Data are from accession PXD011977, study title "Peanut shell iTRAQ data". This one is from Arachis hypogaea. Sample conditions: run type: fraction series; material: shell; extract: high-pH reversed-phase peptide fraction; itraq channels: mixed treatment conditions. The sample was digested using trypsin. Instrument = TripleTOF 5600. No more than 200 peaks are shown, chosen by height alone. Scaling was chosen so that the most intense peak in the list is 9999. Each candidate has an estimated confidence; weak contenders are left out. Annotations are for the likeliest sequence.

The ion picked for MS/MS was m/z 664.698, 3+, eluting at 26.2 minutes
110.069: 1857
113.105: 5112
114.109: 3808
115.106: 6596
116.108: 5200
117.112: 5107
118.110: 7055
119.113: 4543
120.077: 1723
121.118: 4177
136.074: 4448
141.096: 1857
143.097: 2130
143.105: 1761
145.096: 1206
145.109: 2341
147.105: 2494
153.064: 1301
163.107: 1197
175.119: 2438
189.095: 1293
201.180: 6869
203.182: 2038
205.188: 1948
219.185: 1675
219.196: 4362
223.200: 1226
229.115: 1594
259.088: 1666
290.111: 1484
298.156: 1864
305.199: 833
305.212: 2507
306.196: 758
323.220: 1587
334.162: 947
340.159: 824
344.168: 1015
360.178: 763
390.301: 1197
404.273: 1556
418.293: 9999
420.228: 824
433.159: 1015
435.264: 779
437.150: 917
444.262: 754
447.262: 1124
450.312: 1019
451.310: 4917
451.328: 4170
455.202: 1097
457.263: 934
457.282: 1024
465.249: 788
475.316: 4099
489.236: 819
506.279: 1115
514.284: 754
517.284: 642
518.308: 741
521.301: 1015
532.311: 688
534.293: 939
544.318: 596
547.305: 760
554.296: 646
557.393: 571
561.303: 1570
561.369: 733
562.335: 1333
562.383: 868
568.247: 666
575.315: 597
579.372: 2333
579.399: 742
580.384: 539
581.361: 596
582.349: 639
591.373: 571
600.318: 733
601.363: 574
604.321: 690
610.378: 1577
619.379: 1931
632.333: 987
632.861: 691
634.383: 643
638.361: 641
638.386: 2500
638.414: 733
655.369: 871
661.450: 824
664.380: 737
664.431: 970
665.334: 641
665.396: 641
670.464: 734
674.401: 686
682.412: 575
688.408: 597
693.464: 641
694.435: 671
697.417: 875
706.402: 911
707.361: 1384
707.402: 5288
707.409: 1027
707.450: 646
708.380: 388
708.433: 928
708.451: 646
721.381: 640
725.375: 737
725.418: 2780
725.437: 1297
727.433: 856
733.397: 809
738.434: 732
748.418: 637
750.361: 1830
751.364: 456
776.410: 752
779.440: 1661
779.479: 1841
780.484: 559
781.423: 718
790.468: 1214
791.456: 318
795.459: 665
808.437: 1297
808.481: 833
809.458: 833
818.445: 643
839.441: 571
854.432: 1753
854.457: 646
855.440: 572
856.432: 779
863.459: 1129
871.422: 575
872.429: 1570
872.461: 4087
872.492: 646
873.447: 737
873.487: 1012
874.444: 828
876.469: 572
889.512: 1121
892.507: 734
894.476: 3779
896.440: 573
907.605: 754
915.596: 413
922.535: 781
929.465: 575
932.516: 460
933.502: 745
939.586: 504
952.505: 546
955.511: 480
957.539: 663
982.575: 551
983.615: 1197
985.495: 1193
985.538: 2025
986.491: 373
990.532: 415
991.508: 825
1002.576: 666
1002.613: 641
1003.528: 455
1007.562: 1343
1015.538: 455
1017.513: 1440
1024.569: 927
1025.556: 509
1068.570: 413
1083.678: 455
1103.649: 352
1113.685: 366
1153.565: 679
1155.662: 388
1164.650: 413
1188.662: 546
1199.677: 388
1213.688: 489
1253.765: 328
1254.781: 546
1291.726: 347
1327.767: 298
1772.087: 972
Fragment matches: 451.310 -> y1, 579.372 -> y2, 708.433 -> y3, 779.440 -> y4, 894.476 -> y5, 1007.562 -> y6, 418.293 -> b1, 475.316 -> b2, 638.386 -> b3, 725.418 -> b4, 872.461 -> b5, 985.538 -> b6, 876.469 -> y5-H2O, 990.532 -> y6-NH3, 707.402 -> b4-H2O, 854.432 -> b5-H2O, 390.301 -> a1, 610.378 -> a3, 697.417 -> a4, 957.539 -> a6, 489.236 -> int. M[Oxidation]ILD, 136.074 -> imm(Y), 305.212 -> tag ion, 113.105 -> reporter, 114.109 -> reporter, 115.106 -> reporter, 116.108 -> reporter, 117.112 -> reporter, 118.110 -> reporter, 119.113 -> reporter, 121.118 -> reporter, 855.440 -> b5-H2O iso1
Peptide matches:
* [iTRAQ8plex]-IGYSM[Oxidation]ILDAEQK[iTRAQ8plex] [99%]
Modifications: an iTRAQ 8-plex tag on the N-terminus, oxidation on M5 and an iTRAQ 8-plex tag on K12
Monoisotopic mass: 1991.0859 Da
Share of listed intensity explained: 39%
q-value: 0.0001
Residues whose order the peaks leave open: none